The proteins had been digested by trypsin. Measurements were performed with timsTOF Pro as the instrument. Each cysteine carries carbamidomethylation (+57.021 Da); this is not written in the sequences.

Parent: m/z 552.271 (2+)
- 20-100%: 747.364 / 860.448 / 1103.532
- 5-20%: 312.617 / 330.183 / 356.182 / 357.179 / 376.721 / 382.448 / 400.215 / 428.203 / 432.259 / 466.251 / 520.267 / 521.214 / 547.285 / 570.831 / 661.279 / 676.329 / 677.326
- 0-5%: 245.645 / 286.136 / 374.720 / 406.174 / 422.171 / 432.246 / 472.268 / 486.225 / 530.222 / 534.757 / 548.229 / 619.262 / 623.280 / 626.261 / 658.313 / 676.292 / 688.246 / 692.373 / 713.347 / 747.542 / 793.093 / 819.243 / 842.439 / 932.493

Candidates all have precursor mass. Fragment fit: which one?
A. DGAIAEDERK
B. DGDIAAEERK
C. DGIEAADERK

A; DGAIAEDERK. Counting the matched b and y ions gives 7 for A, 2 for B and 5 for C.

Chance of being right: 0.99
Fragment ions:
- 432.259: y(3) +ERK
- 547.285: y(4) +D
- 676.329: y(5) +E
- 747.364: y(6) +A
- 860.448: y(7) +I
- 466.251: y(8)++ +A
- 357.179: b(4)
- 658.313: y(5)-H2O
- 842.439: y(7)-H2O
- 1103.532: p
- 530.222: EDER internal